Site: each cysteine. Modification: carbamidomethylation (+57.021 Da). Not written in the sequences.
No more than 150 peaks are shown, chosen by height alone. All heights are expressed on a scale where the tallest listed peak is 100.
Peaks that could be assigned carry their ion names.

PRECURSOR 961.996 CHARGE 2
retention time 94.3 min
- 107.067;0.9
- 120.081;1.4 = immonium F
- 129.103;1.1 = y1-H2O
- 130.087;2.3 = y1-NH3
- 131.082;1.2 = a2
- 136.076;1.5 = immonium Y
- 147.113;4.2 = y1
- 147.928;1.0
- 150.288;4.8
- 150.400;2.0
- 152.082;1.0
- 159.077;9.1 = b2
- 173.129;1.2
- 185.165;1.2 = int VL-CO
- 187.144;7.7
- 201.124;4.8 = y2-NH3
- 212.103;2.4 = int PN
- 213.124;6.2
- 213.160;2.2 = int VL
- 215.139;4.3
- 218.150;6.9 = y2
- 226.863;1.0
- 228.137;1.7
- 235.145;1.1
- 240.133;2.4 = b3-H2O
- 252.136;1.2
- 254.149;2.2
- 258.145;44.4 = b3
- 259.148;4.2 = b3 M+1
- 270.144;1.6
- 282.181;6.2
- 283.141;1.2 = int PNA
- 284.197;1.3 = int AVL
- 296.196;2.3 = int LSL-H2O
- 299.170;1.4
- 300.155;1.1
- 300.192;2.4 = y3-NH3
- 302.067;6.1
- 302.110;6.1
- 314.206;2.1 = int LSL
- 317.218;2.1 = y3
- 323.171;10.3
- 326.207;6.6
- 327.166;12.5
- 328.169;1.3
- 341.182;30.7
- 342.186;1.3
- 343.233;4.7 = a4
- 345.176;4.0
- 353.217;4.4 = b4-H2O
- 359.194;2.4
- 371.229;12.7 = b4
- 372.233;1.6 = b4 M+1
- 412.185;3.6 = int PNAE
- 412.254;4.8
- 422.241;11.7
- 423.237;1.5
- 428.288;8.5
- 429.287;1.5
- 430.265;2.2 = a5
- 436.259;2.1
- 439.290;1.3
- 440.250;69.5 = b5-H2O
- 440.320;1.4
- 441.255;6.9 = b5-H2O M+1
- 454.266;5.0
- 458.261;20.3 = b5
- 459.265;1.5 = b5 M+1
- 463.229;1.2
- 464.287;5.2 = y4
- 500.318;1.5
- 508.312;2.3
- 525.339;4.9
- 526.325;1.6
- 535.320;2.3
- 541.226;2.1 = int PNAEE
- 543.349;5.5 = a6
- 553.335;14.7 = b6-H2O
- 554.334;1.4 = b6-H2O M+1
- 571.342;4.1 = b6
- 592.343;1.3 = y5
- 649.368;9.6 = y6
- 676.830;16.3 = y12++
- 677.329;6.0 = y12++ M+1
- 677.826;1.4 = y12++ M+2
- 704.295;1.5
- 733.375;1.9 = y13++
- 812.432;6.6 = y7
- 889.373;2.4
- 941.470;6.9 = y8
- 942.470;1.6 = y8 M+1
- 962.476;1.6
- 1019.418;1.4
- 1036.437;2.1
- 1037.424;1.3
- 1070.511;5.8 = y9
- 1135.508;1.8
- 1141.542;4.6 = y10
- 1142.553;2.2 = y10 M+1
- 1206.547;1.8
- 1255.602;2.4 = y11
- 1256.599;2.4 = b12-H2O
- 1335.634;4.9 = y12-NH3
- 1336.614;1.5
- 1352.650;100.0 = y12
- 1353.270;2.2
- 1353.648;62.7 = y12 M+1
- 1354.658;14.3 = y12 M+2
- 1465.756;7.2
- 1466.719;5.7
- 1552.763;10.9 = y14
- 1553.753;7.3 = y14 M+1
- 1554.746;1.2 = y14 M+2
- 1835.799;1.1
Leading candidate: SAVLSLPNAEEYGQFVAK
How sure: high, 99%
Molecular formula: C87H135N21O28 | Calculated monoisotopic mass: 1921.9785 Da | Cleavages seen: 16 of 17 | Protein: Probable phosphoketolase (BSQ49_05445, A0A3Q8CC37) | Position in protein: 741-758 | Species: Liquorilactobacillus hordei | Neutral mass: 1921.977 Da | Residues the ladder does not order: S1-A2

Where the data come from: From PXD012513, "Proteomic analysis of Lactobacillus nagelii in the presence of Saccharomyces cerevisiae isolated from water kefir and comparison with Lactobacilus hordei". Sample details: organism: Liquorilactobacillus hordei; strain: TMW 1.1822; material: whole culture cells; treatment: none (single culture); time: 10 hour; medium: water kefir medium. Enzymatic digestion was performed using trypsin. Instrument: Q Exactive HF (fragmentation by HCD).